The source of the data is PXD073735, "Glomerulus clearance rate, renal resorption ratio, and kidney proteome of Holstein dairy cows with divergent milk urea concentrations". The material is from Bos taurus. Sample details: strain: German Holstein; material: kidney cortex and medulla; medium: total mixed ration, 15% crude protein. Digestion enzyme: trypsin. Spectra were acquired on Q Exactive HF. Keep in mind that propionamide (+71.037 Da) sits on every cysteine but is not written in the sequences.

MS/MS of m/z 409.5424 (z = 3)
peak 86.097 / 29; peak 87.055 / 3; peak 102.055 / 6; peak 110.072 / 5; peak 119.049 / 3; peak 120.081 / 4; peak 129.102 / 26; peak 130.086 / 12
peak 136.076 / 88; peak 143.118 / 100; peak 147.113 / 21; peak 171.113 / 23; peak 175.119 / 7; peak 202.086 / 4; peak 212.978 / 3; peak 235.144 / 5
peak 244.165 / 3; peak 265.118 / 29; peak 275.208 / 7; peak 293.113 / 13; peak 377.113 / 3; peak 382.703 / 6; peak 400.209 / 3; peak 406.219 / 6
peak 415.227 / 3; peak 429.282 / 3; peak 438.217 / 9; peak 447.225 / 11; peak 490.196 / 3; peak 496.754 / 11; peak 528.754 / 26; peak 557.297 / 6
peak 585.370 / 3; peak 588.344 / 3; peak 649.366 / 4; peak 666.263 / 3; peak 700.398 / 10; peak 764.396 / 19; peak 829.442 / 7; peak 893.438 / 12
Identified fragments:
147.113 y1 +K
275.208 y2 +K
649.366 y5 +M(ox)NL
764.396 y6 +D
382.703 y6++
893.438 y7 +E
447.225 y7++
528.754 y8++ +Y
171.113 b2 +AV
129.102 y1-H2O
130.086 y1-NH3
585.370 y5-CH4SO
700.398 y6-CH4SO
829.442 y7-CH4SO
415.227 y7-CH4SO++
438.217 y7-H2O++
496.754 y8-CH4SO++
143.118 a2
265.118 internal-YE-CO
293.113 internal-YE
377.113 internal-DM(ox)N
490.196 internal-DM(ox)NL
86.097 immonium L/I
87.055 immonium N
102.055 immonium E
136.076 immonium Y
Best candidate: AVYEDM(ox)NLKK (prob. 99%)
Modifications: oxidation on M6; Chemical formula: C53H87N13O18S; Calculated mass: 1225.6013 Da; Error: +3.3 ppm; Share of listed intensity explained: 89%; Cleavages seen: 6 of 9; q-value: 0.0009; Source protein: Peroxisomal bifunctional enzyme (EHHADH, A0AAA9SND8); Position in protein: 381-390